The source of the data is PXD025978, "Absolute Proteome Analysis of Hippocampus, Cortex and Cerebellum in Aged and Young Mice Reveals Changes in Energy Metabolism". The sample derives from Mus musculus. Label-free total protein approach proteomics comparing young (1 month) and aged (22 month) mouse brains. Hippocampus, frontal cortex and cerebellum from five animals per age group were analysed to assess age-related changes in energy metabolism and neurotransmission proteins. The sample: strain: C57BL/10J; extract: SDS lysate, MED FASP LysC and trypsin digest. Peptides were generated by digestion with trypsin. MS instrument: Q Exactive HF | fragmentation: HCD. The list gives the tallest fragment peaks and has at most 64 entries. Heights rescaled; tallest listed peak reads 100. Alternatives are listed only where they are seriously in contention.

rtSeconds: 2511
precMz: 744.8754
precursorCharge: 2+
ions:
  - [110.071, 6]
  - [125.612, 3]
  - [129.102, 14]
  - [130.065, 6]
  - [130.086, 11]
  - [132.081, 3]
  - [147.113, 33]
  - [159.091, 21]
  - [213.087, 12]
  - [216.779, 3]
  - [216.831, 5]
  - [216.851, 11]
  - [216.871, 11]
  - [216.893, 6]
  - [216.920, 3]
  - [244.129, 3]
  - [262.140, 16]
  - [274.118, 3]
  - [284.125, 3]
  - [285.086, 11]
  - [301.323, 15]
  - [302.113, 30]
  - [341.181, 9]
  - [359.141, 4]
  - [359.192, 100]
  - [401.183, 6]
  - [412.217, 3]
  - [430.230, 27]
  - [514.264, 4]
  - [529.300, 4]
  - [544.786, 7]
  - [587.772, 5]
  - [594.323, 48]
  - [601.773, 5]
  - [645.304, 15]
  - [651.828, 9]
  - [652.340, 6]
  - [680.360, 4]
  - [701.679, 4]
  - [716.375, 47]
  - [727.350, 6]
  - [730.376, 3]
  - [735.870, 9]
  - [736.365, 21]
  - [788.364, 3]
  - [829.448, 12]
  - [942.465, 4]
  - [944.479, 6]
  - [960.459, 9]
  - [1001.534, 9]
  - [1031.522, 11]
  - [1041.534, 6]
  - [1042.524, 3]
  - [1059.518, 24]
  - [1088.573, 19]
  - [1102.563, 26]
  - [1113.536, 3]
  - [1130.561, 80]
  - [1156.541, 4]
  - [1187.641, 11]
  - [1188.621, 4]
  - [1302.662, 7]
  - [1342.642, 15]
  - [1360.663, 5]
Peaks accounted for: y1 (147.113) | y2 (262.140) | y3 (359.192) | y4 (430.230) | y5 (529.300) | y10 (1001.534) | y11 (1088.573) | y11++ (544.786) | y12 (1187.641) | y12++ (594.323) | y13 (1302.662) | y13++ (651.828) | b2 (302.113) | b3 (401.183) | b7 (788.364) | b9 (960.459) | b10 (1059.518) | b11 (1130.561) | b13 (1342.642) | y1-H2O (129.102) | y1-NH3 (130.086) | y2-H2O (244.129) | y3-H2O (341.181) | y4-H2O (412.217) | b11-NH3 (1113.536) | a2 (274.118) | a10 (1031.522) | a11 (1102.563) | precursor-H2O++ (735.870) | precursor-NH3++ (736.365) | int. PD (213.087) | int. APD (284.125) | imm W (159.091)
Candidates:
* WDVSGSRATVAPDK 99%
Formula: C64H101N19O22
Precursor mass error: -0.4 ppm
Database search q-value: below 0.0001
From protein: Bifunctional glutamate/proline--tRNA ligase (Eprs1, B9EIU1)
Species: Mus musculus